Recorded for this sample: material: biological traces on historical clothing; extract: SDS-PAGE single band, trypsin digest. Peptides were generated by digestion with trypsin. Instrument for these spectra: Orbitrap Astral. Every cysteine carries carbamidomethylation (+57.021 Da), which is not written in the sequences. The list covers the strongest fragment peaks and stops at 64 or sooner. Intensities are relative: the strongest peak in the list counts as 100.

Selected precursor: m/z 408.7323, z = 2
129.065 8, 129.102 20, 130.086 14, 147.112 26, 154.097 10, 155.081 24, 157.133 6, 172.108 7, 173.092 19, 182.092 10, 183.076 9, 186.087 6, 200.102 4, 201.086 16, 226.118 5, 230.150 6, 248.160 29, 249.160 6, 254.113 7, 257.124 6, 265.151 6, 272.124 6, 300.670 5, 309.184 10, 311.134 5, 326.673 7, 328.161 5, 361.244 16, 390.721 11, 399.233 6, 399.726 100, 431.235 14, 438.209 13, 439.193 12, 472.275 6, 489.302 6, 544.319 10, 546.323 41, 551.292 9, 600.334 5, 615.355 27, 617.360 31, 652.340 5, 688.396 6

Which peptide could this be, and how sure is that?
QAAGQLTK (99%)

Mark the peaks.
int. AG (129.07), y1-H2O (129.10), y1-NH3 (130.09), y1 (147.11), a2 (172.11), b2-H2O (182.09), b2-NH3 (183.08), int. GQ (186.09), b2 (200.10), y2-H2O (230.15), y2 (248.16), b3-NH3 (254.11), int. AGQ (257.12), y5-NH3++ (265.15), y6-NH3++ (300.67), y6++ (309.18), b4-NH3 (311.13), b4 (328.16), y3 (361.24), p-H2O++ (399.73), b5-H2O (438.21), b5-NH3 (439.19), y4-NH3 (472.28), y4 (489.30), y5 (546.32), b6-H2O (551.29), y6-NH3 (600.33), y6 (617.36), b7-H2O (652.34), y7 (688.40)

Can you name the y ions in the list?
y1, y2, y3, y4, y5, y6 and y7.

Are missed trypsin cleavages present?
Count: 0.

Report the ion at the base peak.
That peak, m/z 399.726, is p-H2O++: the whole peptide after loss of water.

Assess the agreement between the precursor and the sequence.
Theory gives m/z 408.7323; the error is then -0.1 ppm.